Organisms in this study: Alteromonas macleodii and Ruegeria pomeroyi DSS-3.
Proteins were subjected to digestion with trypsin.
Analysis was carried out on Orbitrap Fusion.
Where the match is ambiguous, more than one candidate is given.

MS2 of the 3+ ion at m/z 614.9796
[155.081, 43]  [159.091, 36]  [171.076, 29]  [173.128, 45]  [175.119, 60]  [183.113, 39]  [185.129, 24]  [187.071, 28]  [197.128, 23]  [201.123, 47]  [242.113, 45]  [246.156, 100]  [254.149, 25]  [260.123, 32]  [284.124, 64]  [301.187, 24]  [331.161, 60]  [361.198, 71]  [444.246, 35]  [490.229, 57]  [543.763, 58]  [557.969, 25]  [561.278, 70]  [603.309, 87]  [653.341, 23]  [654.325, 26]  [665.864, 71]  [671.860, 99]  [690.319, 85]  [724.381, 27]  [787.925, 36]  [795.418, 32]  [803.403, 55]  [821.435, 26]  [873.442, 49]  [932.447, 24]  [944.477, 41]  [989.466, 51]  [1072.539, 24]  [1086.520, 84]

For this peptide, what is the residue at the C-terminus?
Arginine, R.

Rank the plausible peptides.
STAAILAEPGELEAEWR (99%)

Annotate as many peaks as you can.
  155.081 internal PG
  159.091 imm. W
  171.076 b2-H2O
  175.119 y1
  185.129 internal AI
  187.071 internal GE
  242.113 b3-H2O
  260.123 b3
  284.124 internal EPG
  331.161 b4
  361.198 y2
  444.246 b5
  543.763 y9++
  561.278 y4
  690.319 y5
  803.403 y6
  932.447 y7
  989.466 y8
  1086.520 y9
Probably co-isolated: VTVADWVQAGNVIEDAR (3+, m/z 614.98): b2 201.123, y2 246.156, y5 603.309, y8 873.442, y9 944.477, y10 1072.539